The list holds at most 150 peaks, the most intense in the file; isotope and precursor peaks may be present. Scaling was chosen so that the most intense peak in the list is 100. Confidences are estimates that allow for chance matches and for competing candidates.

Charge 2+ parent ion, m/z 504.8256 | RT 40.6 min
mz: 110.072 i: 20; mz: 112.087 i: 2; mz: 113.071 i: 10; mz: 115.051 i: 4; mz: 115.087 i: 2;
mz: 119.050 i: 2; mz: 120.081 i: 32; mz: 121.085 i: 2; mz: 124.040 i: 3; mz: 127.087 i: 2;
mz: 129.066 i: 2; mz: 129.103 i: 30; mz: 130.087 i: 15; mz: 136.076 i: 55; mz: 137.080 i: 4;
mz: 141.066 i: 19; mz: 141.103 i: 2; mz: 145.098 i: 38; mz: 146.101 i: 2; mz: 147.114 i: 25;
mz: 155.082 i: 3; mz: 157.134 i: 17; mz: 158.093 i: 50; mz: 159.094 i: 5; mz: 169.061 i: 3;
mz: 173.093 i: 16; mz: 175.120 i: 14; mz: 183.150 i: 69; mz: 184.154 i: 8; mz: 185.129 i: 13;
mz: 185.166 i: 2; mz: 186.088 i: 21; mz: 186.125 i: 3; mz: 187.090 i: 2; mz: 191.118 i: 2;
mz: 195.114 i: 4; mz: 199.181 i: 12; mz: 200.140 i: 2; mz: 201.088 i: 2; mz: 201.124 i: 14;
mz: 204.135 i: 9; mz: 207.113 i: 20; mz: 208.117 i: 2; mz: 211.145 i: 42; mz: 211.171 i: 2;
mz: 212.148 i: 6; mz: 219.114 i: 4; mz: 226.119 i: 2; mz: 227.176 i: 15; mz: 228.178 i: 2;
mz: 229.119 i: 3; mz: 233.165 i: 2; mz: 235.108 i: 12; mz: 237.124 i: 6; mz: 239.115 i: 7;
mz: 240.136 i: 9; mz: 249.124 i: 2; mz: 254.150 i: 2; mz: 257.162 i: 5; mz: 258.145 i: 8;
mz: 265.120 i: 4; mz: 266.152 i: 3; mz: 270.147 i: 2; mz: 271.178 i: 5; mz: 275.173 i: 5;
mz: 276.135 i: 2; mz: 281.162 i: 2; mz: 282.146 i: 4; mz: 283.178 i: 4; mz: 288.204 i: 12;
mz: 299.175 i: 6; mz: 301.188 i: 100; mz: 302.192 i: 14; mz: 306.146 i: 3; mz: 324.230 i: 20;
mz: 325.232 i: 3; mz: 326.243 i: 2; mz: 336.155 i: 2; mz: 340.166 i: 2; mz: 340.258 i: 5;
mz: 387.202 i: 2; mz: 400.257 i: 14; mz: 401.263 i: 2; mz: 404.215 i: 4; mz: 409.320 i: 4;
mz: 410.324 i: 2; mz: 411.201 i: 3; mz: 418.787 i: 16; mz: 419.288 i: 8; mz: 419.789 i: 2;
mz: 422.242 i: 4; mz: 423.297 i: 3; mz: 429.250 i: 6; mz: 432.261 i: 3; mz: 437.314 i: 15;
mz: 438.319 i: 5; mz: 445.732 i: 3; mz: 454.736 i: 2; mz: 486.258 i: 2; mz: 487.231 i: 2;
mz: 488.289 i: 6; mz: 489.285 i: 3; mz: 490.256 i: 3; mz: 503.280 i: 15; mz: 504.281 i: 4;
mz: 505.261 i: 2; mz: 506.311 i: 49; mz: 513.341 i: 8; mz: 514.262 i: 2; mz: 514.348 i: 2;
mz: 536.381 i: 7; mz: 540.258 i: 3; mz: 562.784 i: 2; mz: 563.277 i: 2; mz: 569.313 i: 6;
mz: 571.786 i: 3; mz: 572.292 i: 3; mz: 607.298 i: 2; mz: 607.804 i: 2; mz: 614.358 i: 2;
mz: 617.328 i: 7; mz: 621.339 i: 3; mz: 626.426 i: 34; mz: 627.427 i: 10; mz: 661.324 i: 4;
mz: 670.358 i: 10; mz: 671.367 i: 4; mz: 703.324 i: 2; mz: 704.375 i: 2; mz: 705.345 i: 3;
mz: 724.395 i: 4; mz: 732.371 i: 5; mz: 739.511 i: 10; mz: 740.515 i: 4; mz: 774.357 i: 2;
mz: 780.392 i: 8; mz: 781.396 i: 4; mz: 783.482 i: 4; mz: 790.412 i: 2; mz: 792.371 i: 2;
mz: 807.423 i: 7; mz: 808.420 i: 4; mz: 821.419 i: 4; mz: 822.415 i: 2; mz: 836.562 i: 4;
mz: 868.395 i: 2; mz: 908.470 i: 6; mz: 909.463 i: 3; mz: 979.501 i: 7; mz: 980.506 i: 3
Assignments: 129.103 (y1-H2O), 130.087 (y1-NH3), 145.098 (a2), 146.101 (a2 isotope), 147.114 (y1), 155.082 (b2-H2O), 173.093 (b2), 186.125 (y2-H2O), 204.135 (y2), 254.150 (internal-VPG), 270.147 (b3), 283.178 (y3-H2O), 301.188 (y3), 302.192 (y3 isotope), 324.230 (internal-PII), 325.232 (internal-PII isotope), 326.243 (internal-IIV), 340.258 (internal-III), 400.257 (y4), 401.263 (y4 isotope), 418.787 (y8(2+)), 419.288 (y8(2+) isotope), 419.789 (y8(2+) 2nd isotope), 423.297 (internal-IIVP), 437.314 (internal-PIII), 438.319 (internal-PIII isotope), 513.341 (y5), 514.348 (y5 isotope), 536.381 (internal-PIIIV), 626.426 (y6), 627.427 (y6 isotope), 739.511 (y7), 740.515 (y7 isotope), 836.562 (y8)
Rank 1: TAPIIIVPGK
Est. probability: 99%
Modifications: none
Monoisotopic mass: 1007.6379 Da
Precursor error: -1.3 ppm
Intensity explained: 34%
Bonds covered: 8 of 9
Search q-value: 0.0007
Observed mass: 1007.637 Da
Probably mixed in: NALAYATHTFFQK, 3+, precursor 504.59. Ions: 186.088 (b2), 275.173 (y2), 299.175 (b3), 422.242 (y3), 569.313 (y4), 670.358 (y5), 807.423 (y6), 908.470 (y7), 979.501 (y8)

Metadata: The protease here was trypsin. Fragmentation was done with HCD.